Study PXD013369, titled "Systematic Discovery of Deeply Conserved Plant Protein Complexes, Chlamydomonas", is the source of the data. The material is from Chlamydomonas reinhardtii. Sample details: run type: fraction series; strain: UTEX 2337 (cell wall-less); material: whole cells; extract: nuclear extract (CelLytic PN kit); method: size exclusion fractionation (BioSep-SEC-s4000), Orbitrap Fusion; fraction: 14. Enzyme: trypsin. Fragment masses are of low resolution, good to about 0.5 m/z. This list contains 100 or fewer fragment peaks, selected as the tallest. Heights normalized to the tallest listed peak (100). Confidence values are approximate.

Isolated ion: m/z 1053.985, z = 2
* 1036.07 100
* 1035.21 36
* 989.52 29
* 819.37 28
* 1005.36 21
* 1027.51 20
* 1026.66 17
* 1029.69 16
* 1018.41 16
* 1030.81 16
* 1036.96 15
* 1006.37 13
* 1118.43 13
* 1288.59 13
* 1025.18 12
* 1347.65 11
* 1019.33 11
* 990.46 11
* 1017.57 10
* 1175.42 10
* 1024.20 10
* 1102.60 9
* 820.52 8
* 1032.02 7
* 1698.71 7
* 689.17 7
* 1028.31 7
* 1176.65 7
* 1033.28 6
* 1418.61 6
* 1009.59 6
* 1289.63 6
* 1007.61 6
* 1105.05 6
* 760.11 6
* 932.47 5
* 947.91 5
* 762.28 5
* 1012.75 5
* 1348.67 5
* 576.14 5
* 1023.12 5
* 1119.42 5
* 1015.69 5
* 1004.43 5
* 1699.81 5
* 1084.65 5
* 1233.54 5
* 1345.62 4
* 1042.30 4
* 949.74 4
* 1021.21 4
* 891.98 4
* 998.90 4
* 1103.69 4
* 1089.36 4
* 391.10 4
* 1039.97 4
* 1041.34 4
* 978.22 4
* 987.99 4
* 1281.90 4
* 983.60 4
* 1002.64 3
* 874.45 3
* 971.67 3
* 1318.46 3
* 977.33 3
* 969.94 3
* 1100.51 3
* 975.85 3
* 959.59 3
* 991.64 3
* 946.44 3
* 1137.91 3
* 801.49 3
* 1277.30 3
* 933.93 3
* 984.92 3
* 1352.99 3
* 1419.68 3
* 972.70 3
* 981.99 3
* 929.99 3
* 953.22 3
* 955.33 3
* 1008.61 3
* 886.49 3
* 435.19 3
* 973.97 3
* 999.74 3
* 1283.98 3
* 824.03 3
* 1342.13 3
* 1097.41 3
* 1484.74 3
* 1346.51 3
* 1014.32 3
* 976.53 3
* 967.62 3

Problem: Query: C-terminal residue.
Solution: K (lysine).

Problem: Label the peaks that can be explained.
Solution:
391.10  y3
762.28  y7
819.37  y8
932.47  y9
989.52  y10
1102.60  y11
1233.54  y12
1347.65  y13
1418.61  y14
576.14  b5
689.17  b6
874.45  b8
1005.36  b9
1118.43  b10
1175.42  b11
1288.59  b12
1345.62  b13
1084.65  y11-H2O
1100.51  b10-H2O
1698.71  b17-H2O
977.33  a9
820.52  y8 isotope
990.46  y10 isotope
1006.37  b9 isotope
1103.69  y11 isotope
1119.42  b10 isotope
1289.63  b12 isotope
1346.51  b13 isotope
1348.67  y13 isotope
1419.68  y14 isotope

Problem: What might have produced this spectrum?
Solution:
1) [Gln->pyro-Glu]-QDYADLANMLGLGGNTVDEK (99%)